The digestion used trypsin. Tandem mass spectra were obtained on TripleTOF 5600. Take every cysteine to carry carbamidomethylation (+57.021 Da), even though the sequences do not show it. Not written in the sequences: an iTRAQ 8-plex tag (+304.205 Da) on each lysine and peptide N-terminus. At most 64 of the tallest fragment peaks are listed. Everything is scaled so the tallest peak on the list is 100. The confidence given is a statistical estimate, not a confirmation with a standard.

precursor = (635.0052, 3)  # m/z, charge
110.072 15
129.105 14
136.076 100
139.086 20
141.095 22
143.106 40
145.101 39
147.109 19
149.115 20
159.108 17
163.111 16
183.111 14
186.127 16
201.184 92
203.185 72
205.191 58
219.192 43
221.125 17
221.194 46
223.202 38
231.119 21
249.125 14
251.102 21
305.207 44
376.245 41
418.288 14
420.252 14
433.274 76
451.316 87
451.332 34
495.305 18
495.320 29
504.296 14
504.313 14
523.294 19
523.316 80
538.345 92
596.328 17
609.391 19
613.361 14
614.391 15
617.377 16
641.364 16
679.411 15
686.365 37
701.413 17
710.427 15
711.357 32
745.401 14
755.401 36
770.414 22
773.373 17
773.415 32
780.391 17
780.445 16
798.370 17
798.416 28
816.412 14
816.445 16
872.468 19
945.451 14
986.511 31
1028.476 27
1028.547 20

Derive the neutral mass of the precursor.
1901.994 Da, the result of (m/z minus 1.00728) times 3.

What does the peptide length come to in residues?
11 residues long.

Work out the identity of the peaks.
136.076 = immonium Y, 305.207 = intact tag, 420.252 = y5-H2O++, 433.274 = b1, 451.316 = y1, 538.345 = y2, 596.328 = b2, 609.391 = y3, 710.427 = y4, 711.357 = b3, 780.391 = b4-H2O, 945.451 = b5, 1028.476 = b6-H2O

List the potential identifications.
QYDSFTFTASK (99%)

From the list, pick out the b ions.
b1, b2, b3 and b5.

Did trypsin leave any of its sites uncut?
Zero missed sites.